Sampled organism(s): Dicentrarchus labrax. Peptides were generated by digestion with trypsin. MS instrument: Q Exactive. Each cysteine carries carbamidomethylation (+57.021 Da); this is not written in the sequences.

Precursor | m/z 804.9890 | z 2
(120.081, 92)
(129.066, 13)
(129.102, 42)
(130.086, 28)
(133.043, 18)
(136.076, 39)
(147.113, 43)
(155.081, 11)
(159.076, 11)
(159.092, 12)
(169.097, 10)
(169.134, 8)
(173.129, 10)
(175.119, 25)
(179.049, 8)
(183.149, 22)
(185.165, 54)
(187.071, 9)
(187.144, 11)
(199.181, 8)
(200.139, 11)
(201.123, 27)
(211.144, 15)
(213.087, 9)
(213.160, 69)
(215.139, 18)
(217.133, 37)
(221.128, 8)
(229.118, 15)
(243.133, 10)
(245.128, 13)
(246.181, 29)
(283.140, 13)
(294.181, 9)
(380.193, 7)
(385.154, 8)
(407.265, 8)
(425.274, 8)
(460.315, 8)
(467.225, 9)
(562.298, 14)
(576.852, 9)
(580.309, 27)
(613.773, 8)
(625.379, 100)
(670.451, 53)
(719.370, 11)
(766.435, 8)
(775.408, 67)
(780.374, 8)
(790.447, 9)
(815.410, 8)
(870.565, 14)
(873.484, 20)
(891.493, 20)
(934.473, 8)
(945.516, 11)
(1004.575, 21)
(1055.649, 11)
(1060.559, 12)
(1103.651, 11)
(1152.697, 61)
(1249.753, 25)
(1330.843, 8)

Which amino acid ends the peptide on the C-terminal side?
K, that is, lysine.

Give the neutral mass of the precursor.
Neutral mass = 2 × (m/z − 1.00728) = 1607.963 Da.

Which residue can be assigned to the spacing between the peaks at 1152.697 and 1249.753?
The separation is 97.056, consistent with proline (P) at residue mass 97.053.

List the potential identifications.
IVFPPGQSIPLTIVK
Chance of being right: 0.99
Next best: none in contention

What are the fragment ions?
[(625.379, "y12²⁺"), (120.081, "imm F"), (213.160, "b2"), (1152.697, "y11"), (185.165, "a2"), (670.451, "y6"), (147.113, "y1"), (129.102, "y1-H2O"), (217.133, "FP-CO internal"), (246.181, "y2"), (130.086, "y1-NH3"), (201.123, "SI internal"), (580.309, "PPGQSI internal"), (1249.753, "y12"), (183.149, "IP-CO internal"), (215.139, "LT internal"), (211.144, "IP internal"), (870.565, "y8"), (283.140, "PGQ internal"), (245.128, "FP internal"), (155.081, "PG internal"), (187.144, "LT-CO internal"), (1055.649, "y10"), (173.129, "SI-CO internal"), (576.852, "y11²⁺"), (467.225, "PPGQS internal"), (425.274, "IPLT internal"), (460.315, "y4"), (380.193, "PPGQ internal")]

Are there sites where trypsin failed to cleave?
Missed cleavages: none.

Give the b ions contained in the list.
b2.

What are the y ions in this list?
y1, y2, y4, y6, y8, y10, y11 and y12.

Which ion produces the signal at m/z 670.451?
At m/z 670.451: y6, corresponding to the last 6 residues (PLTIVK), charge 1+.